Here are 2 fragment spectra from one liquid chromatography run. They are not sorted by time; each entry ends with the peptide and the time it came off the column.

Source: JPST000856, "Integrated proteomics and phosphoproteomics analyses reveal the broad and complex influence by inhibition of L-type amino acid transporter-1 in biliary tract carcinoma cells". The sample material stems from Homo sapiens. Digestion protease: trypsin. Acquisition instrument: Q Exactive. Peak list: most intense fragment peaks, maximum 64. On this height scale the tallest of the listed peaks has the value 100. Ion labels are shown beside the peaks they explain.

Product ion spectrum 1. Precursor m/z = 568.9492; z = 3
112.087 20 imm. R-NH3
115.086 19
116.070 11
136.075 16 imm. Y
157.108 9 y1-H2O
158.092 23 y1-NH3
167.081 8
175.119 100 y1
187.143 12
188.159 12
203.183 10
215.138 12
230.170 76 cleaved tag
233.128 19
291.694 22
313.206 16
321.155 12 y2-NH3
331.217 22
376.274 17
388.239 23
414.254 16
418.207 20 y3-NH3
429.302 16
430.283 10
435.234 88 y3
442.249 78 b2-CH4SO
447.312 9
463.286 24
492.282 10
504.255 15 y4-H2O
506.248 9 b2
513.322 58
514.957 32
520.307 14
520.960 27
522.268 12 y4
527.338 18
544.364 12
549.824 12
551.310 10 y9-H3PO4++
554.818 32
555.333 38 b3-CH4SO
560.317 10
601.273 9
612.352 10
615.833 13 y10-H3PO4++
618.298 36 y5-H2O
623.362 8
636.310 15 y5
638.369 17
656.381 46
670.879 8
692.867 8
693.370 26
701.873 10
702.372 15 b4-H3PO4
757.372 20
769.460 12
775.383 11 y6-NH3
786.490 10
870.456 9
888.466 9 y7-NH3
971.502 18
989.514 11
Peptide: [TMT6plex]-M[Oxidation]EIT[Phospho]IRNSPYR [99%]
Retention time: 49.5 min

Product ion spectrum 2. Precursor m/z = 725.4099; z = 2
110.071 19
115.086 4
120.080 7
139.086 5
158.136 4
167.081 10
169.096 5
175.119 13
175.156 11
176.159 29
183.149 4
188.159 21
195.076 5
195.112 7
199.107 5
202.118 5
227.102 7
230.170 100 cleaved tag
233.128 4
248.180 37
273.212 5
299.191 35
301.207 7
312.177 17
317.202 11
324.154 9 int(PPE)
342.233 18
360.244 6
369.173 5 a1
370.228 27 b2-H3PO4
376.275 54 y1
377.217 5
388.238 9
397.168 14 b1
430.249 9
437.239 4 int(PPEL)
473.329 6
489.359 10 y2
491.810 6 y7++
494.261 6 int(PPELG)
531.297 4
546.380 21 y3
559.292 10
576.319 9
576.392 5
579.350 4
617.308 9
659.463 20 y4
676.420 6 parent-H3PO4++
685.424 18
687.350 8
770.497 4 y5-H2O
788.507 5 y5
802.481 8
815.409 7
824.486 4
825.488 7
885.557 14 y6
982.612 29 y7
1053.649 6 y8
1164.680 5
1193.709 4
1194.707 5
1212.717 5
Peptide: [TMT6plex]-S[Phospho]APPELGIK[TMT6plex] [99%]
Retention time: 64.7 min